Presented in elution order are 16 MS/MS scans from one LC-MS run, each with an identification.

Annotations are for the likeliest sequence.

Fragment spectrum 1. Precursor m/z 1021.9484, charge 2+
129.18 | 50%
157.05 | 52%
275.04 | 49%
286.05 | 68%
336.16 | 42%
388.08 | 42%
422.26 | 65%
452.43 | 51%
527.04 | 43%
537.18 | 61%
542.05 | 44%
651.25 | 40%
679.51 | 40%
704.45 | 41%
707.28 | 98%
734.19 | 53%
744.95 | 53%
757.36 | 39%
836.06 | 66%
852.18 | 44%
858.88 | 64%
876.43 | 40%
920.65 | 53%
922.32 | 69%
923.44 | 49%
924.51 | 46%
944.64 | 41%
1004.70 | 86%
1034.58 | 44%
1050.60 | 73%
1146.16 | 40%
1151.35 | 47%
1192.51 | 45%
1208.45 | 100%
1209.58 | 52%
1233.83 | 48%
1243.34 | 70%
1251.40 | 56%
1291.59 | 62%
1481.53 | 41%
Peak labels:
1208.45	y11
707.28	y6
1050.60	y9
922.32	y8
286.05	b3-H2O
422.26	y3
537.18	y4
734.19	b8
157.05	b2-H2O
1209.58	y11 13C
275.04	y2
923.44	y8 13C
1151.35	y10
Candidate peptides: {"SSESGDGNTGTQTNGLDFQK": "90%"}

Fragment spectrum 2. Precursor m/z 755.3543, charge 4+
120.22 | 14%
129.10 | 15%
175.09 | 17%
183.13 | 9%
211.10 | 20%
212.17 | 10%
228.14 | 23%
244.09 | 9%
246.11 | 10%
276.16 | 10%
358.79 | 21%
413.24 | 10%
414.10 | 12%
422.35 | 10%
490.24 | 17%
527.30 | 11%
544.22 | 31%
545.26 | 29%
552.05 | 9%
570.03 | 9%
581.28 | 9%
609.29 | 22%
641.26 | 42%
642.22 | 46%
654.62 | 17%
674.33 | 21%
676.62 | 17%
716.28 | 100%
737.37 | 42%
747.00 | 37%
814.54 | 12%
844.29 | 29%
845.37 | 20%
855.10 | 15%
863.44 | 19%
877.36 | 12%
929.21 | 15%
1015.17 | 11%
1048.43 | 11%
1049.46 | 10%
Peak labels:
716.28	y6
641.26	b6
737.37	b7-H2O
844.29	y7
228.14	b2
358.79	y6(2+)
211.10	b2-NH3
845.37	y7 13C
863.44	b16(2+)
676.62	b19(3+)
490.24	y4
175.09	y1
929.21	b17(2+)
1048.43	y9
244.09	y2-H2O
Candidate peptides: {"VQLGKDNHSSQNSTTQMNGFQPEEVSR": "90%"}

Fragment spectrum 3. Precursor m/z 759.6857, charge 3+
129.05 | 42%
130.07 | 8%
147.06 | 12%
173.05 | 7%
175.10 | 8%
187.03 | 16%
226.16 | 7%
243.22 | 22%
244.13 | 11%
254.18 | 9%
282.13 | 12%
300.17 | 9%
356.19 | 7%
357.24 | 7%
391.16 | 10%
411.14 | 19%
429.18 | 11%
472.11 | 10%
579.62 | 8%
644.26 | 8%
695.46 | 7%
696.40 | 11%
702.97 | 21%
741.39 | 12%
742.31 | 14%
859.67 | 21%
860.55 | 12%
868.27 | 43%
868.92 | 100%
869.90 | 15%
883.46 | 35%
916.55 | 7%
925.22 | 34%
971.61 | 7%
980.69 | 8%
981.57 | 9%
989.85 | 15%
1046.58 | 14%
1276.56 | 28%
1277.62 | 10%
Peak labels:
868.27	y14(2+)
129.05	y1-H2O
883.46	b8
925.22	y15(2+)
243.22	y2-H2O
411.14	b4-H2O
187.03	b2
989.85	y16(2+)
147.06	y1
282.13	b3-H2O
429.18	b4
300.17	b3
980.69	y16-H2O(2+)
579.62	y14(3+)
Candidate peptides: {"EGLELPEDEEEKKTMEENK": "90%"}

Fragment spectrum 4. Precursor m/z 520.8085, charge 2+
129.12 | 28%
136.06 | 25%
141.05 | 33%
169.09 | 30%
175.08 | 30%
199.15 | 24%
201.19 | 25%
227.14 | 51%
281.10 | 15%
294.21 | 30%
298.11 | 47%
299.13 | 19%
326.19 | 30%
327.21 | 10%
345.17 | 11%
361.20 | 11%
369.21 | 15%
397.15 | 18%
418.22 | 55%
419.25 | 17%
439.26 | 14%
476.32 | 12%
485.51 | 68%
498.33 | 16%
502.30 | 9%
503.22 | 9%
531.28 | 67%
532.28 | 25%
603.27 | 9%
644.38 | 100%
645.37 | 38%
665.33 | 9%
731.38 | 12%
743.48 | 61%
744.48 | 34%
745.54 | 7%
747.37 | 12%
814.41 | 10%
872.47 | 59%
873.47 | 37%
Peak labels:
644.38	y6
485.51	y9(2+)
531.28	y5
743.48	y7
872.47	y8
418.22	y4
298.11	b3
645.37	y6 13C
873.47	y8 13C
744.48	y7 13C
141.05	a2
169.09	b2
175.08	y1
532.28	y5 13C
397.15	b4
419.25	y4 13C
369.21	a4
281.10	b3-NH3
361.20	y3
Candidate peptides: {"APEVLLGSVR": "99%"}

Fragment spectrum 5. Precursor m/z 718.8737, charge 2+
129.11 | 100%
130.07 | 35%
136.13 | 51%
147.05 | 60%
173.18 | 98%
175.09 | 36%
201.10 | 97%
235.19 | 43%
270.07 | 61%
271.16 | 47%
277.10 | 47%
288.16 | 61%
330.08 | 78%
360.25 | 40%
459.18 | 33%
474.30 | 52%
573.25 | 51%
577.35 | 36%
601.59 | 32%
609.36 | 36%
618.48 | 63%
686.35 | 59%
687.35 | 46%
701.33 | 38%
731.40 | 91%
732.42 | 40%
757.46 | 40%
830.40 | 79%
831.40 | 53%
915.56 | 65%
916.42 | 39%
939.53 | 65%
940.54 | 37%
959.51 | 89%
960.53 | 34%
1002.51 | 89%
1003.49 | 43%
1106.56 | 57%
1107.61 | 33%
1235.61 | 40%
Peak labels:
129.11	y1-H2O
173.18	b2
1002.51	y10
915.56	y9
270.07	b3-H2O
288.16	b3
147.05	y1
686.35	y6
474.30	y4
573.25	y5
1003.49	y10 13C
757.46	y7
360.25	y3
916.42	y9 13C
Candidate peptides: {"ATDFSGTALVNNVK": "99%"}

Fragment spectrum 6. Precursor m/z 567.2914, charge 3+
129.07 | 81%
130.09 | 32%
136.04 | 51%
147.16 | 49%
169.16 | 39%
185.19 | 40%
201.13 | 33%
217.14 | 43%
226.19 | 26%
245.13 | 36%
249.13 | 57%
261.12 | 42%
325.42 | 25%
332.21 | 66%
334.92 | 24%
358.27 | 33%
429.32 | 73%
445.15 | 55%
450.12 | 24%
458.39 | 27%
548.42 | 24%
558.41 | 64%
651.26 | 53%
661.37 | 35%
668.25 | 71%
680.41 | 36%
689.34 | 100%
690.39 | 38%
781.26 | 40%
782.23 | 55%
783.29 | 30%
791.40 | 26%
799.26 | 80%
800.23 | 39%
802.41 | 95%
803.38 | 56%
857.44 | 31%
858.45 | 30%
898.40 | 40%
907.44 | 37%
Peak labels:
689.34	y6
802.41	y7
129.07	y1-H2O
799.26	b7
668.25	b6
332.21	y3
558.41	y5
803.38	y7 13C
445.15	y4
147.16	y1
261.12	y2
898.40	b8
800.23	b7 13C
690.39	y6 13C
334.92	b6(2+)
450.12	b4-NH3 or b8(2+)
Candidate peptides: {"QHSNSNMVIMLIANK": "99%"}

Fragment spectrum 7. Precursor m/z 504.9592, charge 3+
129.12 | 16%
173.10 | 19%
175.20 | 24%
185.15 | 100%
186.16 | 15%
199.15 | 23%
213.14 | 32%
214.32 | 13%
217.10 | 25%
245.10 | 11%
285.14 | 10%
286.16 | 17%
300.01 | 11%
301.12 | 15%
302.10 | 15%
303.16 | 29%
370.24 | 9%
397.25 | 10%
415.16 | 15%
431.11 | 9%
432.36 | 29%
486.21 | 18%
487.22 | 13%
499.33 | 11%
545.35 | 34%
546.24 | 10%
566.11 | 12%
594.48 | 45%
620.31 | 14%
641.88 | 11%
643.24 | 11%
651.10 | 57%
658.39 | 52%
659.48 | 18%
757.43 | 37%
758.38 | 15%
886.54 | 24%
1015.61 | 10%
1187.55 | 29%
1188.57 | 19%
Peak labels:
185.15	a2
651.10	y11(2+)
658.39	y5
594.48	y10(2+)
757.43	y6
545.35	y4
213.14	b2
303.16	y2
432.36	y3
1187.55	y10
175.20	y1
886.54	y7
1188.57	y10 13C
659.48	y5 13C
286.16	y2-NH3
415.16	y3-NH3
758.38	y6 13C
566.11	y9(2+)
641.88	y11-H2O(2+)
546.24	y4 13C
285.14	y2-H2O
1015.61	y8
Candidate peptides: {"VLLGDEEVLLEKR": "99%"}

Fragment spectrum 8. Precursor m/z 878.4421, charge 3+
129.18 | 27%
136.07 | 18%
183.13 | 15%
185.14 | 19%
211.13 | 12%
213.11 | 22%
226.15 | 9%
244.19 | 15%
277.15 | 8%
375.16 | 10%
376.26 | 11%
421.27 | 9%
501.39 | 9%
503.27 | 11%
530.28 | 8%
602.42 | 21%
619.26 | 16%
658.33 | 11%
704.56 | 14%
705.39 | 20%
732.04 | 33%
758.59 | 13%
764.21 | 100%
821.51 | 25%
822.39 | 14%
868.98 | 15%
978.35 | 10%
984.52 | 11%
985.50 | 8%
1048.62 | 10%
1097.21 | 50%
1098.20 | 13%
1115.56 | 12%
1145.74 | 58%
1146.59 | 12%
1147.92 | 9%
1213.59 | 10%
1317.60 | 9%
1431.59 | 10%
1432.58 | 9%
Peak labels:
764.21	y23(3+)
1145.74	y23(2+)
1097.21	y22(2+)
732.04	y22(3+)
129.18	y1-H2O
213.11	b2
185.14	a2
1115.56	b23(2+)
1213.59	y11
1048.62	y21(2+)
501.39	y4
Candidate peptides: {"VLMPPGGGSSFSFGVGEAQAQQPTRK": "90%"}

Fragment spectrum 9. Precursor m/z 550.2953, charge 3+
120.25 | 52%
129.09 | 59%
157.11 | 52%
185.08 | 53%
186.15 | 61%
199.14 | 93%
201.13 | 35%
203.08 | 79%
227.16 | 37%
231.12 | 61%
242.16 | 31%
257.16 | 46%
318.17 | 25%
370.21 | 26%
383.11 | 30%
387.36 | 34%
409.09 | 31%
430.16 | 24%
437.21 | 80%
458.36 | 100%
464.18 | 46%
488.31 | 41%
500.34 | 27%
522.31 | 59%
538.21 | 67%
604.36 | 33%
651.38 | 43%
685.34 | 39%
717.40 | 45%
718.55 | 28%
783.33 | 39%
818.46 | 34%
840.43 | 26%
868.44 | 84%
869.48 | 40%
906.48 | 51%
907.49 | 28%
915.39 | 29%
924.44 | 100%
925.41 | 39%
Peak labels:
924.44	y8
538.21	y4
186.15	b2
157.11	y1-H2O
257.16	b3
651.38	y5
925.41	y8 13C
370.21	b4
Candidate peptides: {"NAALQNIGTDIYTVR": "90%"}

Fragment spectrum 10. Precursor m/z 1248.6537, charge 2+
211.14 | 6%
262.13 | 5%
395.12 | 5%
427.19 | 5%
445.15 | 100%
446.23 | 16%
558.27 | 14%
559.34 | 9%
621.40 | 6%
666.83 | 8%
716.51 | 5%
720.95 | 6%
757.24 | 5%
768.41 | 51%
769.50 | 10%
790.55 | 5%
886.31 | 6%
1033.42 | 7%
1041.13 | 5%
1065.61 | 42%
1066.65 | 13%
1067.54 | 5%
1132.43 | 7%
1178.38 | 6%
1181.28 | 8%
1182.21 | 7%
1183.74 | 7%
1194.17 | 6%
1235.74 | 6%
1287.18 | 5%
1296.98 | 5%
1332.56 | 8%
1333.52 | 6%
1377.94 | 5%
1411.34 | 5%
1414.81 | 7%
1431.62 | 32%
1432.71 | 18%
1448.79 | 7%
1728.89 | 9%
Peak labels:
445.15	y5
768.41	y8
1065.61	y11
1431.62	b13
1432.71	b13 13C
446.23	y5 13C
558.27	y6
1066.65	y11 13C
769.50	y8 13C
1728.89	b16
666.83	b12(2+)
1332.56	b12
1132.43	b10
1033.42	b9
1333.52	b12 13C
1235.74	y13
427.19	y5-H2O
Candidate peptides: {"TMVSQQDKDVEAVPSIPLIPGSGK": "90%"}

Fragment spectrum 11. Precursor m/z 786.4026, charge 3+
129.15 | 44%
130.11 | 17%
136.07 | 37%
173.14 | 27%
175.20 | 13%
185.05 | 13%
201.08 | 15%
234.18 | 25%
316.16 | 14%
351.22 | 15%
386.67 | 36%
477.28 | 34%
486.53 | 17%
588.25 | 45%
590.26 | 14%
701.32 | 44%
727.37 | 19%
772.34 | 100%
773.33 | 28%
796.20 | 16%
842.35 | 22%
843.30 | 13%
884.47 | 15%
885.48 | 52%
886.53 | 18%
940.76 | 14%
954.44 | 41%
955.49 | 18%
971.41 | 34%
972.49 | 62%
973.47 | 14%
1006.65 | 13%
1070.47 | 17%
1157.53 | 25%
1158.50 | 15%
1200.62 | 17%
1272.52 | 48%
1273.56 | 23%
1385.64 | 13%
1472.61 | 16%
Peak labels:
772.34	b7
972.49	b9
885.48	b8 or y16(2+)
1272.52	y11
588.25	b5
129.15	a1 or y1-H2O
701.32	b6
954.44	b9-H2O or y8-NH3
136.07	b2(2+)
386.67	b7(2+) or y10(3+)
971.41	y8
477.28	y4
773.33	b7 13C
234.18	y2
1157.53	y10
1273.56	y11 13C
842.35	y7
727.37	y6
1070.47	y9
1200.62	b11
1472.61	y13
351.22	b6(2+)
1158.50	y10 13C
884.47	b16(2+)
940.76	b17(2+)
973.47	b9 13C
590.26	y5
843.30	y7 13C
1385.64	y12
Candidate peptides: {"RNVSMIALSIDSVEDHLGWSK": "99%"}

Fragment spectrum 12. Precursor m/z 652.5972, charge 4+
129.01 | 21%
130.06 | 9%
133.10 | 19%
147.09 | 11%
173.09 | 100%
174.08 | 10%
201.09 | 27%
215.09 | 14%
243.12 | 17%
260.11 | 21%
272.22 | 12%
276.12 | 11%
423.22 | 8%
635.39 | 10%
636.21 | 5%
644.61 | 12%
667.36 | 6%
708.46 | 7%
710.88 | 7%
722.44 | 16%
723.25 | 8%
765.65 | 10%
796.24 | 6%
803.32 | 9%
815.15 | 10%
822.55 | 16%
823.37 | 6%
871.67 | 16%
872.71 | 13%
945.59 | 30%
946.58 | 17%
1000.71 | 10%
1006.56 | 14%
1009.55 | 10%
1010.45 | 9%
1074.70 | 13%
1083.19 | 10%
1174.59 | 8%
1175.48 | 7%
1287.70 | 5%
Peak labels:
173.09	a2
945.59	y16(2+)
201.09	b2
129.01	y1-H2O
260.11	y2
243.12	y2-NH3
722.44	y18(3+)
822.55	y14(2+)
644.61	y11(2+)
147.09	y1
1083.19	y18(2+)
1009.55	y17(2+)
765.65	y19(3+) or y13(2+)
1000.71	y17-H2O(2+)
635.39	y11-H2O(2+)
803.32	b14(2+) or y20(3+)
1287.70	y11
Candidate peptides: {"TVLEFQFVLDKLGDEEVRNDLK": "99%"}

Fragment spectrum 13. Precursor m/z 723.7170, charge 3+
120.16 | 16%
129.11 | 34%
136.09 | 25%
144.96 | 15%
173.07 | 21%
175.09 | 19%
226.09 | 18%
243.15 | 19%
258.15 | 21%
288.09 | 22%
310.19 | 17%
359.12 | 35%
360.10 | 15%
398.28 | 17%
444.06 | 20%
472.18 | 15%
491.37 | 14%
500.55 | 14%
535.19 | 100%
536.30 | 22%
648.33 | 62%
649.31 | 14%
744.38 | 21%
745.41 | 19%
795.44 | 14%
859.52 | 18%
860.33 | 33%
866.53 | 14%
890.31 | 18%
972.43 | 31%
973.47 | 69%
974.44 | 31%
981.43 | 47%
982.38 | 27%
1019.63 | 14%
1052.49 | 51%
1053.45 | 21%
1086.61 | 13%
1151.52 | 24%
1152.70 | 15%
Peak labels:
535.19	b4 or y4
648.33	y5 or b5
1052.49	b9
981.43	b8
129.11	a1
982.38	b8 13C
136.09	imm Y
1151.52	b10
1053.45	b9 13C
744.38	y6-NH3
890.31	y7
398.28	b6(2+)
310.19	y2
120.16	imm F
1152.70	b10 13C
491.37	b8(2+)
795.44	b6
866.53	b15(2+) or b7
Candidate peptides: {"RYTNLFADAVQELLPQYK": "99%"}

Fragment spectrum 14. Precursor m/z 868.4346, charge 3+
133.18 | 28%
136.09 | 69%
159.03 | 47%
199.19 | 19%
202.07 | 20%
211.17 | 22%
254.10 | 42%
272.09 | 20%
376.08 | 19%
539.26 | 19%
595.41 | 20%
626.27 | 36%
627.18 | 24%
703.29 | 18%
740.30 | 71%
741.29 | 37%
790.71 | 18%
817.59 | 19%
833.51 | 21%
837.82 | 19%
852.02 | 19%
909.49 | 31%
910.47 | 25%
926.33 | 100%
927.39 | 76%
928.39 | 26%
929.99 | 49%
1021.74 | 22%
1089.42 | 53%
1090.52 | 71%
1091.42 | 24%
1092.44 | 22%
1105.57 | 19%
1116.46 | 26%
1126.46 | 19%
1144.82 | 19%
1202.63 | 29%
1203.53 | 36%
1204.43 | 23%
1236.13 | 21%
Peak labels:
926.33	y7
927.39	y7 13C
740.30	y6
136.09	imm Y
1089.42	y8
254.10	b3-H2O
741.29	y6 13C
626.27	y5
909.49	b9
1202.63	y9
272.09	b3
376.08	y3
539.26	y4
1105.57	b19-H2O(2+)
Candidate peptides: {"ASILNSPLISNYQLYWNSYNSR": "90%"}

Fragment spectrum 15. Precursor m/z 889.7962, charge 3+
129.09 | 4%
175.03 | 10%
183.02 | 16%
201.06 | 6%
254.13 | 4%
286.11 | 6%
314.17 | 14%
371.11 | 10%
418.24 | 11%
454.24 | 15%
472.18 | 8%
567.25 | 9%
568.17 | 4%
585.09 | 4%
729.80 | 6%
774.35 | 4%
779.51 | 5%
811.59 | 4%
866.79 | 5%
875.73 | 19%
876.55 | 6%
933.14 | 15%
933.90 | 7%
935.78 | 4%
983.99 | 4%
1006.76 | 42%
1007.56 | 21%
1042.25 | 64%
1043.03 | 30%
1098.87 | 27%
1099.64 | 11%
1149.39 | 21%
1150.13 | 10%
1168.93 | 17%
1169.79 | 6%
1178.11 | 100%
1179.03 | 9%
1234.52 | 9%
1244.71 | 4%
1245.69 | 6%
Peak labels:
1178.11	y20(2+)
1042.25	y17(2+)
1006.76	y16(2+)
1098.87	y18(2+)
1149.39	y19(2+)
875.73	y14(2+)
183.02	b2-H2O
933.14	y15(2+)
454.24	b5-H2O
314.17	b3
418.24	y3
175.03	y1
371.11	b4
1234.52	y21(2+)
567.25	b6-H2O
472.18	b5
286.11	a3
201.06	b2
1244.71	y10
774.35	y6
Candidate peptides: {"[+42.0106]-SALGTLAFDEYGRPFIIIKDQDR": "99%"}

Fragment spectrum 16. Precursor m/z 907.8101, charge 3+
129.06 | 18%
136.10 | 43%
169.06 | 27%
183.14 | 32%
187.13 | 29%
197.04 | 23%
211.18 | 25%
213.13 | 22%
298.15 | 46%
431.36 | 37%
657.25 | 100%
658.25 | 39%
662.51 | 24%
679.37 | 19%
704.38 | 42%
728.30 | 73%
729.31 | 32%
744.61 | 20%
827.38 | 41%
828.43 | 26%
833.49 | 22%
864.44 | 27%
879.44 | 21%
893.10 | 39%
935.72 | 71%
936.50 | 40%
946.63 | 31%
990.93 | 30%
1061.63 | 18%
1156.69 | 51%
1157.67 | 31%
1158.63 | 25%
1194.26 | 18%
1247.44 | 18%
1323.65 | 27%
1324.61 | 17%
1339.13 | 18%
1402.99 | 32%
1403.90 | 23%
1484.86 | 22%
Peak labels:
657.25	y6
728.30	y7
827.38	y8
658.25	y6 13C
729.31	y7 13C
1323.65	b12
828.43	y8 13C
211.18	a2
662.51	b12(2+)
879.44	b8
679.37	b6
129.06	y1-H2O
1061.63	b10-H2O
1324.61	b12 13C
Candidate peptides: {"HTVEVLSLLSDEVETELVAPGENLK": "90%"}

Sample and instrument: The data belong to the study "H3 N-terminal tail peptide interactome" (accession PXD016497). The sample was sourced from Xenopus laevis. Sample details: material: egg extract; extract: biotinylated H3.3 N-terminal tail peptide pull-down, streptavidin beads. The proteins underwent trypsin digestion. Spectra from Orbitrap Fusion, fragmentation method HCD. Fragment masses are of low resolution, good to about 0.5 m/z.